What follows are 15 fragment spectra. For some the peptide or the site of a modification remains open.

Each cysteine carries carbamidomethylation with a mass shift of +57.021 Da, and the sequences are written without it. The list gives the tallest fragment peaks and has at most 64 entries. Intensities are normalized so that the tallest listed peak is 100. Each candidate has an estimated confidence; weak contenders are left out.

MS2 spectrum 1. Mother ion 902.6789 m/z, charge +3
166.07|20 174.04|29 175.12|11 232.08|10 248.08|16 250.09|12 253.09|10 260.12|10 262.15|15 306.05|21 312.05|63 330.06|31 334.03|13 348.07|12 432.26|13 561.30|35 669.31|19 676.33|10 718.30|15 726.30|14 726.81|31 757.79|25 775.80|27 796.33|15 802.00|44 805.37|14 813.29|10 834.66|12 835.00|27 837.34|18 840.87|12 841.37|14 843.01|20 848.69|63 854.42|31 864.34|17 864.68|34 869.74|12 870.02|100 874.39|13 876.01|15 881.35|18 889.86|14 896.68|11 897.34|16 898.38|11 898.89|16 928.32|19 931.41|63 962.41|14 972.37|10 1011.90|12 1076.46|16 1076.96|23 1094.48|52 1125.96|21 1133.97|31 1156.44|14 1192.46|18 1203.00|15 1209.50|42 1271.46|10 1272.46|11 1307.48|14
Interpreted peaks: 175.12 = y1 +R, 262.15 = y2 +S, 432.26 = y4 +AV, 561.30 = y5 +E, 676.33 = y6 +D, 805.37 = y7 +E, 972.37 = y8 +S[Phospho], 1192.46 = y10 +YG, 1307.48 = y11 +D, 718.30 = y12++ +K, 775.80 = y13++ +D, 889.86 = y15++ +LD, 834.66 = y22+++, 813.29 = b8, 928.32 = b9 +D, 1156.44 = b11 +LD, 1271.46 = b12 +D, 757.79 = b14++ +KD, 874.39 = y8-H3PO4, 931.41 = y9-H3PO4, 1094.48 = y10-H3PO4, 1209.50 = y11-H3PO4, 669.31 = y12-H3PO4++, 726.81 = y13-H3PO4++, 840.87 = y15-H3PO4++, 881.35 = y15-NH3++, 962.41 = y18-H3PO4++, 1076.46 = y20-H3PO4++, 1133.97 = y21-H3PO4++, 870.02 = precursor-H3PO4+++, 896.68 = precursor-H2O+++, 253.09 = HD internal, 835.00 = y22+++ M+1, 841.37 = y15-H3PO4++ M+1, 1076.96 = y20-H3PO4++ M+1, 1272.46 = b12 M+1
Candidates:
  GM[Oxidation]HDNNGADLDDKDYGS[Phospho]EDEAVSR | very high, 99%
Molecular formula: C103H157N32O50PS
Residues whose order the peaks leave open: G1-M2, H3-A8, L10-D11, Y15-G16, A21-V22

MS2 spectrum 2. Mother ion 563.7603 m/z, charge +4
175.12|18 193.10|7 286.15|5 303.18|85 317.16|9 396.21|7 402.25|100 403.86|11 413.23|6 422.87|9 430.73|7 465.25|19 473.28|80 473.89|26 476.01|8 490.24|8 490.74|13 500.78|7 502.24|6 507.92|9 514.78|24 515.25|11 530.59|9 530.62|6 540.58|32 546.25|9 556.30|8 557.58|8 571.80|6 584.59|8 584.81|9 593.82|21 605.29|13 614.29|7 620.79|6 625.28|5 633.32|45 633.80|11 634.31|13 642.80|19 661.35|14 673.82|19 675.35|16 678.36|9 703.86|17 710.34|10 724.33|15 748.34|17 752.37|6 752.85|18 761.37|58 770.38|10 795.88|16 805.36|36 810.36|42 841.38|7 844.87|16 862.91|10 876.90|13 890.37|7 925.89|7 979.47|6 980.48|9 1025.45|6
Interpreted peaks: 175.12 = y1 +R, 303.18 = y3 +GA, 402.25 = y4 +V, 473.28 = y5 +A, 633.32 = y6 +C, 317.16 = y6++, 748.34 = y7 +D, 805.36 = y8 +G, 1025.45 = y10 +GY, 413.23 = b4, 430.73 = b8++, 614.29 = b11++ +S[Phospho]VT, 642.80 = b12++ +G, 724.33 = b13++ +Y, 752.85 = b14++ +G, 502.24 = b14+++, 810.36 = b15++ +D, 540.58 = b15+++, 890.37 = b16++ +C, 925.89 = b17++ +A, 286.15 = y3-NH3, 465.25 = b9-H3PO4++, 514.78 = b10-H3PO4++, 605.29 = b11-H2O++, 593.82 = b12-H3PO4++, 633.80 = b12-H2O++, 675.35 = b13-H3PO4++, 703.86 = b14-H3PO4++, 761.37 = b15-H3PO4++, 841.38 = b16-H3PO4++, 876.90 = b17-H3PO4++, 634.31 = b12-H2O++ M+1
Candidates:
  RGAQPGRHS[Phospho]VTGYGDCAVGAR | very high, 98%
Molecular formula: C88H143N34O32PS
Residues whose order the peaks leave open: R1-Q4, P5-H8, S9-T11, G19-A20

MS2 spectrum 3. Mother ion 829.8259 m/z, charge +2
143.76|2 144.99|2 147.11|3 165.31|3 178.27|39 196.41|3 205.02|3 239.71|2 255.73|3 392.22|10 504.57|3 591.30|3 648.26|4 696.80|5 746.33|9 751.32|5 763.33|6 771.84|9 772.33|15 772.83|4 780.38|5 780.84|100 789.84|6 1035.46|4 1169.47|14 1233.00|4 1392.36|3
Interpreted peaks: none
Candidates: unidentified

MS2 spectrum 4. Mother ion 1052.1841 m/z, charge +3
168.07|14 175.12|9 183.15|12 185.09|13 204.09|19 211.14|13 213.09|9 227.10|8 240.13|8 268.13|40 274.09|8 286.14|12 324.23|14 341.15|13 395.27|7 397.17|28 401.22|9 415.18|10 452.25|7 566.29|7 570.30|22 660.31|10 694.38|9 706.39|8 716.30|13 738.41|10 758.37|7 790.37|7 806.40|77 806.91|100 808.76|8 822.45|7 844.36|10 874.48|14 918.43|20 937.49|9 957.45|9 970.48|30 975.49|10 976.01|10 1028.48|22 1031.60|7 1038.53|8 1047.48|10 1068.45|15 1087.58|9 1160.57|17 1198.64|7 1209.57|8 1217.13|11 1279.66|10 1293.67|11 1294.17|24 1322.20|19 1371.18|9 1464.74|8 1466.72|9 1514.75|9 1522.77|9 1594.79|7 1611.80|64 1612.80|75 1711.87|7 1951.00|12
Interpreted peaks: none
Candidates: no confident match

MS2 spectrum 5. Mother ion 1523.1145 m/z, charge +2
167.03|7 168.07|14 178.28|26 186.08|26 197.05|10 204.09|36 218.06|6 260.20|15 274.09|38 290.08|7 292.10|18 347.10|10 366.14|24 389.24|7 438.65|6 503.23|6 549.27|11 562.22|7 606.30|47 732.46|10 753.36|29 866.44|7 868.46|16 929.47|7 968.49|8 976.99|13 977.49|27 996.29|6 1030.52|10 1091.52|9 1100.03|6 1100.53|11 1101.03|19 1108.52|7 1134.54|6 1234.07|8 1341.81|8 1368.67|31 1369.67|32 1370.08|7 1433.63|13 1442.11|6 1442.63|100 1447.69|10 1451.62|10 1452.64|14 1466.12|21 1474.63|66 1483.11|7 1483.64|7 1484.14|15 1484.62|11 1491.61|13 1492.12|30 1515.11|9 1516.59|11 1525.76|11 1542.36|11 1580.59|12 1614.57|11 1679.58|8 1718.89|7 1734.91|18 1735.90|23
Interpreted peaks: none
Candidates: not identified

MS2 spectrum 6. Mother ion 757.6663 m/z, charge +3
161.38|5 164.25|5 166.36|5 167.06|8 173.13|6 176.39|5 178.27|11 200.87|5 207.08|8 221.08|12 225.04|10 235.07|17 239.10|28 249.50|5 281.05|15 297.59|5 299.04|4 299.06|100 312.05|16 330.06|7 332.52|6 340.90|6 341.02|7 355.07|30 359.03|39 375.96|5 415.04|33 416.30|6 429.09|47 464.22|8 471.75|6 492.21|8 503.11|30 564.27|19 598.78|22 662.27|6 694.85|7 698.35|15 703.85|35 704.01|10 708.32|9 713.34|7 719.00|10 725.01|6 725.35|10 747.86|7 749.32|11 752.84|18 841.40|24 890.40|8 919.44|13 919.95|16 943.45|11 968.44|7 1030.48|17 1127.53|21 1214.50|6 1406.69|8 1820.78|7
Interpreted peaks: none
Candidates: unassigned

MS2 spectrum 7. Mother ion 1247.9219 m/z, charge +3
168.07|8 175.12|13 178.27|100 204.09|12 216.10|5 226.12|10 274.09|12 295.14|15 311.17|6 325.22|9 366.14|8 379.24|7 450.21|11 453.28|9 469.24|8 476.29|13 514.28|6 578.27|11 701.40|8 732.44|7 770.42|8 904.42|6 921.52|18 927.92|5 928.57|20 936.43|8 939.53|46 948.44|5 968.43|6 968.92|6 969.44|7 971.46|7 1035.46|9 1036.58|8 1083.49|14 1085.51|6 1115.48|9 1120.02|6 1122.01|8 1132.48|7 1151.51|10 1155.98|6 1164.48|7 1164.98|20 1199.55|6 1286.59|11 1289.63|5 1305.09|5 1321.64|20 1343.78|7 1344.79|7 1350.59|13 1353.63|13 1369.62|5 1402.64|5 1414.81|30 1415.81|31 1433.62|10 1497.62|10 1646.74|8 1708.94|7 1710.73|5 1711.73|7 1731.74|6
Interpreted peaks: none
Candidates: none found

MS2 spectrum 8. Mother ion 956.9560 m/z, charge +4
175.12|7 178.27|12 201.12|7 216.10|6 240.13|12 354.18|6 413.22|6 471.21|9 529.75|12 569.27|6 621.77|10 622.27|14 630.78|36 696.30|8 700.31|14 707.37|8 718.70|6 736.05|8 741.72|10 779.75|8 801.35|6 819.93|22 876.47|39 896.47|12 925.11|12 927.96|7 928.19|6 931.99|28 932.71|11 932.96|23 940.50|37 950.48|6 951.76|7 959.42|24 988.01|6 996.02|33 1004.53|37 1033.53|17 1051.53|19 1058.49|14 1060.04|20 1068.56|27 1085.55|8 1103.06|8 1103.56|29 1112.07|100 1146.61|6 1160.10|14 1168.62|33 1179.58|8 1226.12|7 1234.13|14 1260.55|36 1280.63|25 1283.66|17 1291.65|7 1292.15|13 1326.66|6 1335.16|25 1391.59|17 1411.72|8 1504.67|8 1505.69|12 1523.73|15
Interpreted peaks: 175.12 = y1 +R, 413.22 = y3 +HT, 896.47 = y7, 1033.53 = y8 +H, 1146.61 = y9 +L, 1283.66 = y10 +H, 1411.72 = y11 +Q, 819.93 = y13++ +NL, 876.47 = y14++ +L, 940.50 = y15++ +Q, 1004.53 = y16++ +Q, 1068.56 = y17++ +Q, 1112.07 = y18++ +S, 741.72 = y18+++, 1168.62 = y19++ +L, 1234.13 = y20++ +M, 1291.65 = y21++ +D, 1335.16 = y22++ +S, 931.99 = y15-NH3++, 996.02 = y16-NH3++, 1060.04 = y17-NH3++, 1103.06 = y18-H2O++, 1103.56 = y18-NH3++, 1160.10 = y19-NH3++, 1326.66 = y22-NH3++, 240.13 = b2-H3PO4, 354.18 = b3-H3PO4, 569.27 = b5-H3PO4, 700.31 = b6-H3PO4, 801.35 = b7-H3PO4, 959.42 = b9-H3PO4, 1058.49 = b10-H3PO4, 529.75 = b10-H3PO4++, 1260.55 = b12-H3PO4, 630.78 = b12-H3PO4++, 1391.59 = b13-H3PO4, 696.30 = b13-H3PO4++, 1504.67 = b14-H3PO4, 201.12 = LS internal, 216.10 = NT internal, 1292.15 = y21++ M+1, 1505.69 = b14-H3PO4 M+1
Candidates:
  [Acetyl]-S[Phospho]KNNTMTSAVSDMLSQQQLNLQHLHNLQQHTR | high, 95%
Molecular formula: C154H255N52O56PS2
Residues whose order the peaks leave open: S1-V10, N20-L21, N26-Q29, H30-T31

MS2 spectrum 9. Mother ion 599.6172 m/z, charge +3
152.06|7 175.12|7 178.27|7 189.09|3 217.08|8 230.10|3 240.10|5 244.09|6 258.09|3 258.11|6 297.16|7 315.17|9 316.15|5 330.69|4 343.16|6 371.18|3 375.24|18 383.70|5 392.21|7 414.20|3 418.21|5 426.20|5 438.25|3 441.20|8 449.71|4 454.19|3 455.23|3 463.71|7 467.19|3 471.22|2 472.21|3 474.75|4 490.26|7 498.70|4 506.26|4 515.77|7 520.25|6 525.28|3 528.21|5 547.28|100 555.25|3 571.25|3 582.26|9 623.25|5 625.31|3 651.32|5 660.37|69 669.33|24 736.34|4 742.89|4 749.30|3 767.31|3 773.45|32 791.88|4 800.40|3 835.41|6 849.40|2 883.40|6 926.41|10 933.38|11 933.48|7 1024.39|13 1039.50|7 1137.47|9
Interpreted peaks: 175.12 = y1 +R, 375.24 = y3 +SI, 490.26 = y4 +D, 547.28 = y5 +G, 660.37 = y6 +I, 330.69 = y6++, 773.45 = y7 +L, 933.48 = y8 +C, 515.77 = y9++ +P, 791.88 = y14++, 849.40 = y15++ +D, 767.31 = b7, 1024.39 = b9 +PC, 1137.47 = b10 +L, 742.89 = y14-H3PO4++, 800.40 = y15-H3PO4++, 669.33 = b7-H3PO4, 749.30 = b7-H2O, 383.70 = b8-H3PO4++, 926.41 = b9-H3PO4, 463.71 = b9-H3PO4++, 1039.50 = b10-H3PO4, 520.25 = b10-H3PO4++, 230.10 = PC-CO internal, 258.09 = PC internal, 316.15 = DSI internal, 371.18 = PCL internal
Candidates:
  VDARGS[Phospho]TPCLIGDSIR | low, 60%
  VDARGST[Phospho]PCLIGDSIR | low, 40%
The peaks do not settle the modification site.

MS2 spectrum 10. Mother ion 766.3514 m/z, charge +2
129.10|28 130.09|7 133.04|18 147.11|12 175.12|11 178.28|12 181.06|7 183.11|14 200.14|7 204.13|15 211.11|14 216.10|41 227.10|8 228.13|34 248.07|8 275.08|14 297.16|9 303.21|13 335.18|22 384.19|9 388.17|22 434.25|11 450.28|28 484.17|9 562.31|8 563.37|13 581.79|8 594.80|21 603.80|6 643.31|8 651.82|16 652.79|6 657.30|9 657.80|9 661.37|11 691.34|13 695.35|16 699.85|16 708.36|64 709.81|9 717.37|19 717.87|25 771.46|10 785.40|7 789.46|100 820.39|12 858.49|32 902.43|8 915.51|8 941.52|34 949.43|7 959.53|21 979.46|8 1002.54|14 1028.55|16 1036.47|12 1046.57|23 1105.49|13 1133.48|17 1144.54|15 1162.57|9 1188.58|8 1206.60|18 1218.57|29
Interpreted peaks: 147.11 = y1 +K, 303.21 = y2 +R, 450.28 = y3 +F, 563.37 = y4 +I, 789.46 = y6 +PE, 1144.54 = y9 +STS[Phospho], 652.79 = y10++ +C, 709.81 = y11++ +N, 228.13 = b2 +LN, 388.17 = b3 +C, 129.10 = y1-H2O, 130.09 = y1-NH3, 771.46 = y6-H2O, 858.49 = y7-H3PO4, 959.53 = y8-H3PO4, 1046.57 = y9-H3PO4, 1206.60 = y10-H3PO4, 603.80 = y10-H3PO4++, 211.11 = b2-NH3, 200.14 = a2, 717.37 = precursor-H3PO4++, 133.04 = imm C(cam), 717.87 = precursor-H3PO4++ M+1
Candidates:
  LNCSTS[Phospho]PEIFRK | very high, 99%
Molecular formula: C62H103N18O23PS
Residues whose order the peaks leave open: S4-S6, P7-E8

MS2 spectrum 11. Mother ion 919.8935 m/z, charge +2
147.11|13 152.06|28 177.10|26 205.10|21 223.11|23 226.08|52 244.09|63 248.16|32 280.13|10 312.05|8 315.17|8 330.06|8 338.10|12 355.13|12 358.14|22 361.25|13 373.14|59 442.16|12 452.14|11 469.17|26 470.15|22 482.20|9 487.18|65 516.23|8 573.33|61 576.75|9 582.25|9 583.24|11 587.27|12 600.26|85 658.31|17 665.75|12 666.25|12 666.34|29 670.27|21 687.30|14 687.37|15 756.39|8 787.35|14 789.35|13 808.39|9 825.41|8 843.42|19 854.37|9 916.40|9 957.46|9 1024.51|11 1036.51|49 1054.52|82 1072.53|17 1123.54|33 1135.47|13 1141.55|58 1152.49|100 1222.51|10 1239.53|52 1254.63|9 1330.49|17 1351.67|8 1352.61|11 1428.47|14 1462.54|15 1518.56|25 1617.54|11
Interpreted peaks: 147.11 = y1 +K, 248.16 = y2 +T, 361.25 = y3 +L, 573.33 = y5 +PD, 687.37 = y6 +N, 854.37 = y7 +S[Phospho], 1152.49 = y10 +PNS, 576.75 = y10++, 1239.53 = y11 +S, 1352.61 = y12 +L, 244.09 = b2 +[Acetyl]-SN, 373.14 = b3 +E, 487.18 = b4 +N, 600.26 = b5 +L, 687.30 = b6 +S, 756.39 = y7-H3PO4, 843.42 = y8-H3PO4, 957.46 = y9-H3PO4, 1054.52 = y10-H3PO4, 1135.47 = y10-NH3, 1141.55 = y11-H3PO4, 1254.63 = y12-H3PO4, 789.35 = y14-H2O++, 226.08 = b2-H2O, 355.13 = b3-H2O, 469.17 = b4-H2O, 470.15 = b4-NH3, 582.25 = b5-H2O, 583.24 = b5-NH3, 670.27 = b6-NH3, 315.17 = NLS internal, 358.14 = NEN internal
Candidates:
  [Acetyl]-SNENLSPNSS[Phospho]NPDLTK | high, 90%
  [Acetyl]-SNENLSPNS[Phospho]SNPDLTK | very low, 5%
The peaks do not settle the modification site.
Molecular formula: C71H116N21O34P
Residues whose order the peaks leave open: S1-N2, P7-S9, P12-D13

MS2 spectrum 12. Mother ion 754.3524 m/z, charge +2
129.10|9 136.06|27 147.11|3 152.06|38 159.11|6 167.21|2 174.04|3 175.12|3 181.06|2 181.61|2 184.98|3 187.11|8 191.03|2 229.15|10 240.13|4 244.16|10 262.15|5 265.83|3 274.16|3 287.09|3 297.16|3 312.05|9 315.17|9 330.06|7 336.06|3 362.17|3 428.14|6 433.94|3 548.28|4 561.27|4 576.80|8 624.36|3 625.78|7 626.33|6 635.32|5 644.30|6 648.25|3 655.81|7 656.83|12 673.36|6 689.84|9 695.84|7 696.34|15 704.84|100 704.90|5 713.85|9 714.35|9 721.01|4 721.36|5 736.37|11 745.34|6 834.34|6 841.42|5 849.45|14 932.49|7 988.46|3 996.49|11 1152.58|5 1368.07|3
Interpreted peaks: 147.11 = y1 +K, 244.16 = y2 +P, 834.34 = y7, 625.78 = y11++, 315.17 = b4, 561.27 = b6 +VM[Oxidation], 129.10 = y1-H2O, 635.32 = y6-H3PO4, 736.37 = y7-H3PO4, 849.45 = y8-H3PO4, 996.49 = y9-H3PO4, 548.28 = y10-H3PO4++, 1152.58 = y11-H3PO4, 576.80 = y11-H3PO4++, 626.33 = y12-H3PO4++, 240.13 = b3-H2O, 297.16 = b4-H2O, 745.34 = precursor-H2O++, 362.17 = M[Oxidation]IT internal
Candidates:
  ASVGVM[Oxidation]ITAS[Phospho]HNPK | high, 90%
  ASVGVM[Oxidation]IT[Phospho]ASHNPK | very low, 5%
The peaks do not settle the modification site.
Molecular formula: C60H103N18O23PS
Residues whose order the peaks leave open: A1-V3, V5-M6, T8-N12

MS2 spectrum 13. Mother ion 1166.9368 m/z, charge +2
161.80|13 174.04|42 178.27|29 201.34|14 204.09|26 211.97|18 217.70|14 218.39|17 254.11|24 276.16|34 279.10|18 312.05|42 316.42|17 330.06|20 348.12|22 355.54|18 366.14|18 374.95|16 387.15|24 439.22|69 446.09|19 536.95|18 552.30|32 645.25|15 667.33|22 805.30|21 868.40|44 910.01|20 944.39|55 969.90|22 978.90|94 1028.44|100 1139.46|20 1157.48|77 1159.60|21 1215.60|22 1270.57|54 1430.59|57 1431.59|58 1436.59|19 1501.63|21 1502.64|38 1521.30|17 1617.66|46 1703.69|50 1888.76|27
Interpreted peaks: 276.16 = y2 +EK, 439.22 = y3 +Y, 552.30 = y4 +L, 667.33 = y5 +D, 868.40 = y7 +SN, 1028.44 = y8 +C, 1157.48 = y9 +E, 1270.57 = y10 +L, 1430.59 = y11 +C, 1501.63 = y12 +A, 1703.69 = y14 +SD, 944.39 = y16++ +PS, 279.10 = b2 +DY, 446.09 = b3 +S[Phospho], 1139.46 = y9-H2O, 978.90 = y17-H3PO4++, 348.12 = b3-H3PO4, 805.30 = b8-H3PO4, 387.15 = PSSD internal, 1431.59 = y11 M+1
Candidates:
  DYS[Phospho]PSSDACLECSNDLYEK | very high, 98%
Molecular formula: C92H138N23O42PS2
Residues whose order the peaks leave open: D1-Y2, P4-S5, S6-D7, S13-N14, E18-K19

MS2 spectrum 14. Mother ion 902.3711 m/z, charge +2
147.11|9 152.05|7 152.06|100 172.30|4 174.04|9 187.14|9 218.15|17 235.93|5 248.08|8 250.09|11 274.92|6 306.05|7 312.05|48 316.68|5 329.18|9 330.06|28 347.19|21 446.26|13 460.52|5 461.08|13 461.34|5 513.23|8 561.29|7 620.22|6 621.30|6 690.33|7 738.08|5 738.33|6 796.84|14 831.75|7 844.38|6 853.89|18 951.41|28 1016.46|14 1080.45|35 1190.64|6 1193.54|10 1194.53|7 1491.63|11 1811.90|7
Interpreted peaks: 147.11 = y1 +K, 218.15 = y2 +A, 347.19 = y3 +E, 446.26 = y4 +V, 561.29 = y5 +D, 690.33 = y6 +E, 951.41 = y8 +NM[Oxidation], 1080.45 = y9 +E, 1193.54 = y10 +L, 329.18 = y3-H2O, 1016.46 = y9-CH4SO, 1491.63 = y13-H3PO4, 796.84 = y14-H3PO4++, 513.23 = b5-H3PO4, 187.14 = a2, 1194.53 = y10 M+1
Candidates:
  ITDS[Phospho]NLENM[Oxidation]EDVEAK | moderate, 80%
  IT[Phospho]DSNLENM[Oxidation]EDVEAK | very low, 15%
The peaks do not settle the modification site.

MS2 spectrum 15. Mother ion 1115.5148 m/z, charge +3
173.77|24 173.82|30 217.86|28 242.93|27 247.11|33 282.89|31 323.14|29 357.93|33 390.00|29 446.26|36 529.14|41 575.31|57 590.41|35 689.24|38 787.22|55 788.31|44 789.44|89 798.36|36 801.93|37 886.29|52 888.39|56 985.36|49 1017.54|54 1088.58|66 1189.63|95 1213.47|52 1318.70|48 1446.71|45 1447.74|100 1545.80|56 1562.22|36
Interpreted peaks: none
Candidates: no confident match

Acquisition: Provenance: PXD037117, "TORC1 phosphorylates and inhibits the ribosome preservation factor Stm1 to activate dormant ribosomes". The study covers Saccharomyces cerevisiae and Homo sapiens. Tandem mass spectra were obtained on Orbitrap Fusion Lumos.